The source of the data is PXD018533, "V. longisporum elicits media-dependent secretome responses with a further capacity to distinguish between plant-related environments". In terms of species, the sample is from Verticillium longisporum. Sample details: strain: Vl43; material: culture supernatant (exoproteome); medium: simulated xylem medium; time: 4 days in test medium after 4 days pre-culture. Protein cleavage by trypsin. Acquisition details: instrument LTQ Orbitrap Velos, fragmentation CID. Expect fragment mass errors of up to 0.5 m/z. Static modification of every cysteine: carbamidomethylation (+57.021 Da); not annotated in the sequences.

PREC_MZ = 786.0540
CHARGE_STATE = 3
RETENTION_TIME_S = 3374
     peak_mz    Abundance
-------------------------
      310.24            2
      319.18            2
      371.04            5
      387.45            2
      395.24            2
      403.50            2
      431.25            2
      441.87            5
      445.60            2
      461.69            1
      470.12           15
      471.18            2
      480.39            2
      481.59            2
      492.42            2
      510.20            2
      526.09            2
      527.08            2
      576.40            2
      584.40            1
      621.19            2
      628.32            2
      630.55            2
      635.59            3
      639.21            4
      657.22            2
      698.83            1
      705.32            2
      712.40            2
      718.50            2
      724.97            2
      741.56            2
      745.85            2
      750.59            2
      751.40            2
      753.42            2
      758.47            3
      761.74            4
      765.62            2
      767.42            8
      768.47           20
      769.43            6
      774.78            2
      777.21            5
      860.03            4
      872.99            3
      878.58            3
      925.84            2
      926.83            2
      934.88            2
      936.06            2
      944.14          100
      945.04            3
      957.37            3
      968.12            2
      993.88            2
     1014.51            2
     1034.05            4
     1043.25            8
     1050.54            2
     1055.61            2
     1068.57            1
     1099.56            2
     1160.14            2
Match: [-17.0265]-QCVVPASGGTLSDSAAIQEVLDR (90%)
Theoretical neutral mass: 2355.1376 Da
Mass error: +1.1 ppm
Share of listed intensity explained: 47%
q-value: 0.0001
Taxon: Verticillium longisporum
Measured neutral mass: 2355.140 Da
Order taken from the database: Q1-C2, P5-A6, S7-R23
Labelled peaks: 371.04: b_3; 470.12: b_4; 471.18: b_4+i; 860.03: y_17^2; 944.14: y_19^2; 1043.25: y_21^2